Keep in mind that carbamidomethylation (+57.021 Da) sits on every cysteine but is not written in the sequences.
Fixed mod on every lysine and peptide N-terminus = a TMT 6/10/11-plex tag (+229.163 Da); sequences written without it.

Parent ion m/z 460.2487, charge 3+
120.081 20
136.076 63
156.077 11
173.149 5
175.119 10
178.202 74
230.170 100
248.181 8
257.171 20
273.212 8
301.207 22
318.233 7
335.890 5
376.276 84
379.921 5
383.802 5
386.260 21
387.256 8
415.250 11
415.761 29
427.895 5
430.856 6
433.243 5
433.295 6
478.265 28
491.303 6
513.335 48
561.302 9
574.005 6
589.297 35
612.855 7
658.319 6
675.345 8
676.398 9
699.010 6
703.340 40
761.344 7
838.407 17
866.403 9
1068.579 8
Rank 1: ACQNYHK
P(correct): 0.95
Calculated mass: 1377.7229 Da
Mass error: +1.0 ppm
Share of listed intensity explained: 61%
Bond coverage: 5 of 6
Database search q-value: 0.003
From protein: Phosphatidylcholine transfer protein (Pctp, P53808)
Location: 206-212
Organism: Mus musculus
Neutral mass: 1377.724 Da
Matched peaks: 136.076 -> immonium Y, 230.170 -> cleaved tag, 257.171 -> y_2 2+, 273.212 -> a_1, 301.207 -> b_1, 376.276 -> y_1, 433.243 -> a_2, 513.335 -> y_2, 561.302 -> a_3, 589.297 -> b_3, 675.345 -> a_4, 676.398 -> y_3, 703.340 -> b_4, 838.407 -> a_5, 866.403 -> b_5

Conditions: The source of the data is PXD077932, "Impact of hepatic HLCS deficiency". The sample was obtained from Mus musculus. Protein cleavage by trypsin. MS/MS on Orbitrap Fusion Lumos, fragmentation by HCD.